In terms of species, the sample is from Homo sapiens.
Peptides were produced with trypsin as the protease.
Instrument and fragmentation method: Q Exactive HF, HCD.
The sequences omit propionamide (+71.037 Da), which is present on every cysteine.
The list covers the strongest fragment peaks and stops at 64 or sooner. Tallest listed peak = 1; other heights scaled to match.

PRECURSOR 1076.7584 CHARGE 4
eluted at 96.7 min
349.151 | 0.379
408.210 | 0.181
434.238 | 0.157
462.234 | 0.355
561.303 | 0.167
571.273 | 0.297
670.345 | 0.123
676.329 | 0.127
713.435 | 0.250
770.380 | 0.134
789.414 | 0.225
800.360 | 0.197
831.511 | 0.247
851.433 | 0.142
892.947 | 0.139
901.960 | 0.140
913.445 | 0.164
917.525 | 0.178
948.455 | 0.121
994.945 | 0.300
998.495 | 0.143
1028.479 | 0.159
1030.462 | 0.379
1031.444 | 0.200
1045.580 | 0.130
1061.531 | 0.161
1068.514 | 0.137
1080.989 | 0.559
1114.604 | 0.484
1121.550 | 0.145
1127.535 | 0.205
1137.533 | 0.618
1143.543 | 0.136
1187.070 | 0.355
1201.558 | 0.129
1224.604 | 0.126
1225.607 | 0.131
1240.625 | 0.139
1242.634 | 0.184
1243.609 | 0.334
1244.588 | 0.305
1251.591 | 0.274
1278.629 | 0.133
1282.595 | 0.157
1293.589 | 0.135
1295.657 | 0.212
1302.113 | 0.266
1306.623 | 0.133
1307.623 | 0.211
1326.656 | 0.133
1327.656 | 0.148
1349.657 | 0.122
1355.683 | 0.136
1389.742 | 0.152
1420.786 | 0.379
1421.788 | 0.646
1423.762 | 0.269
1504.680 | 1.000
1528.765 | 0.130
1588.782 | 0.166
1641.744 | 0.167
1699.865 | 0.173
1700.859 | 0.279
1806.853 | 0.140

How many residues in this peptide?
It has 38 residues.

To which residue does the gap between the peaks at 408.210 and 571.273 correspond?
A gap of 163.063 fits tyrosine (Y), residue mass 163.063.

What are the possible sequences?
1. SFNIVDIKPANMEELTEVITAAEFHPNSCNTFVYSSSK - fairly high, 90%

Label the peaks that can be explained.
- 408.21: y4
- 571.27: y5
- 670.35: y6
- 1293.59: y11
- 1504.68: y13
- 1641.74: y14
- 994.95: y17++
- 1030.46: y18++
- 1080.99: y19++
- 1137.53: y20++
- 1187.07: y21++
- 1251.59: y22++
- 1302.11: y23++
- 349.15: b3
- 462.23: b4
- 561.30: b5
- 676.33: b6
- 789.41: b7
- 917.53: b8
- 1588.78: b14
- 851.43: b15++
- 901.96: b16++
- 1349.66: y24-H2O++
- 892.95: b16-H2O++
- 434.24: a4

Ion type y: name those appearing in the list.
y4, y5, y6, y11, y13, y14, y17, y18, y19, y20, y21, y22 and y23.

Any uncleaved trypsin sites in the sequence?
There are none.

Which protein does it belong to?
Serine/threonine-protein phosphatase 2A 55 kDa regulatory subunit B alpha isoform (PPP2R2A, P63151), residues 211 to 248.

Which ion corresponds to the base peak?
Assignment for m/z 1504.680: y13, i.e. the last 13 residues (PNSCNTFVYSSSK), charge 1+.